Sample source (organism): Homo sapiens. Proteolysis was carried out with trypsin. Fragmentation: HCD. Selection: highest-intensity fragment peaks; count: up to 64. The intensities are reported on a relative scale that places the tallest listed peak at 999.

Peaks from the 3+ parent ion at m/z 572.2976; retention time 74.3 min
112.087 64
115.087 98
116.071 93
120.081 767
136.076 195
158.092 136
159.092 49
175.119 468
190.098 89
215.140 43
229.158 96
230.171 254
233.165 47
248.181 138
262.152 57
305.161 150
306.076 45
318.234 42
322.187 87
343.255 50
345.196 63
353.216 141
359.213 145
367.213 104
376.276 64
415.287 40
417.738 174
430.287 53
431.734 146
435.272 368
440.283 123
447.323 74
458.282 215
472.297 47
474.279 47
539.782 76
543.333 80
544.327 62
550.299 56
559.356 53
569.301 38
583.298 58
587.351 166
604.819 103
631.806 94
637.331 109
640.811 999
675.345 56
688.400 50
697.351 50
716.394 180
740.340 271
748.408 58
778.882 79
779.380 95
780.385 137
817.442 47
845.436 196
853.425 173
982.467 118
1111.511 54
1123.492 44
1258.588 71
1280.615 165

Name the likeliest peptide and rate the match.
[TMT6plex]-ARFEELCSDLFR (prob. 0.99)

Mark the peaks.
112.09 Imm-R-NH3 | 120.08 Imm-F | 158.09 y1-NH3 | 175.12 y1 | 229.16 b2++ | 230.17 tag ion | 305.16 y2-NH3 | 306.08 int(CSD) | 322.19 y2 | 367.21 b4++ | 431.73 b5++ | 435.27 y3 | 440.28 b2-NH3 | 539.78 b7++ | 550.30 y4 | 583.30 b8++ | 587.35 b3-NH3 | 631.81 b9-H2O++ | 637.33 y5 | 640.81 b9++ | 697.35 b10++ | 716.39 b4-NH3 | 740.34 y6 | 845.44 b5-NH3 | 853.43 y7 | 982.47 y8 | 1111.51 y9 | 1258.59 y10 | 1280.62 b9

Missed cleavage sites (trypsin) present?
Yes; the enzyme missed 1, after R2.

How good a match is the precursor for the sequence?
By calculation the m/z is 572.2977, which means an error of -0.1 ppm.

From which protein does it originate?
Heat shock 70 kDa protein 1A (HSPA1A, P0DMV8), residues 300 to 311; the same sequence is also encoded elsewhere (other genes: 2).

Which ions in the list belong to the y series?
y1, y2, y3, y4, y5, y6, y7, y8, y9 and y10.